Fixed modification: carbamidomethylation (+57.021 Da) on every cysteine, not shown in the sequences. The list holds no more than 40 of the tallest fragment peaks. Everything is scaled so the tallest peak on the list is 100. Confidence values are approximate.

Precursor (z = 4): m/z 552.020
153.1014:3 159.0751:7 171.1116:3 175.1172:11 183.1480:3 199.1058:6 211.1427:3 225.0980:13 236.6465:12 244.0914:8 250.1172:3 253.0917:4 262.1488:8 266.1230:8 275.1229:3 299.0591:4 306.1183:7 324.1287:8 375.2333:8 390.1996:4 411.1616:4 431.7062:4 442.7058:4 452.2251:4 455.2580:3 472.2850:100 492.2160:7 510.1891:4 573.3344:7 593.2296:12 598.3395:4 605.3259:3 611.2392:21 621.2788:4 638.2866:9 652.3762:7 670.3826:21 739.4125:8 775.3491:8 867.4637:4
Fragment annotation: 159.08 a2; 171.11 PT-CO internal; 175.12 y1; 183.15 PI-CO internal; 199.11 PT internal; 211.14 PI internal; 225.10 HS internal; 236.65 y4++; 253.09 DH internal; 262.15 y2; 266.12 QH internal; 275.12 HH internal; 306.12 b3-H2O; 324.13 b3; 375.23 y3; 411.16 b4; 452.23 HSVQ internal; 455.26 y4-NH3; 472.29 y4; 492.22 b5-H2O; 573.33 y5; 598.34 y11-H3PO4++; 638.29 b6; 652.38 y6-H2O; 670.38 y6; 739.41 y7-H3PO4; 775.35 b7; 867.46 y8-H3PO4
Proposed sequence: ADHSVQHHSLKQS[+79.9663]PTPISR
Estimated probability: 95%
PTMs: phosphorylation on S13 | Theoretical neutral mass: 2204.0488 Da | Bonds covered: 10 of 18 | Residues whose order the peaks leave open: A1-H3, V5-Q6, H8-S13

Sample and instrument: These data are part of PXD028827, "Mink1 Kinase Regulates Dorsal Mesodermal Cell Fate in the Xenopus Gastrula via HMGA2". Source species: Xenopus tropicalis. Experimental condition: material: whole embryo lysate, soluble fraction; genotype: wild type; treatment: uninjected control; time: stage 12. MS/MS acquired on LTQ Orbitrap Elite.